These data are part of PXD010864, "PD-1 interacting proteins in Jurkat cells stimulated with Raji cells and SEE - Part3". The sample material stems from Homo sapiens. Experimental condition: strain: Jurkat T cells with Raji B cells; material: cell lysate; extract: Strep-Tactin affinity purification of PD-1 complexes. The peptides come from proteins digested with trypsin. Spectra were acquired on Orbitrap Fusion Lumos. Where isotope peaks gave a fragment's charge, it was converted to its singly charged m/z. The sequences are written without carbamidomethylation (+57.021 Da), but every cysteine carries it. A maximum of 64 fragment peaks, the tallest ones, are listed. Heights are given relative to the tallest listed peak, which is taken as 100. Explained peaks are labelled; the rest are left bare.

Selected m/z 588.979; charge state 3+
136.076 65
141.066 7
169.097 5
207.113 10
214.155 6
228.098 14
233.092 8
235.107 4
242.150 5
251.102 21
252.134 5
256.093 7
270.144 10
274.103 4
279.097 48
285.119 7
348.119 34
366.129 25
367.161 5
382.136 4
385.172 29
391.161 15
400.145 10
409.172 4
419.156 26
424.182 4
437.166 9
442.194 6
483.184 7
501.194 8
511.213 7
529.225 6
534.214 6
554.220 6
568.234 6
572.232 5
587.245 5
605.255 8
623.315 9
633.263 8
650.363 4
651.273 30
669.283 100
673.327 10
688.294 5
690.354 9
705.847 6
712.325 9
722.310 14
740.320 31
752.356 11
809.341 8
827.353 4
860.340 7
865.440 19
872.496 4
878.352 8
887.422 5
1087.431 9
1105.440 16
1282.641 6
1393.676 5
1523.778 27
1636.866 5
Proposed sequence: no peptide assigned
Observed mass: 1763.915 Da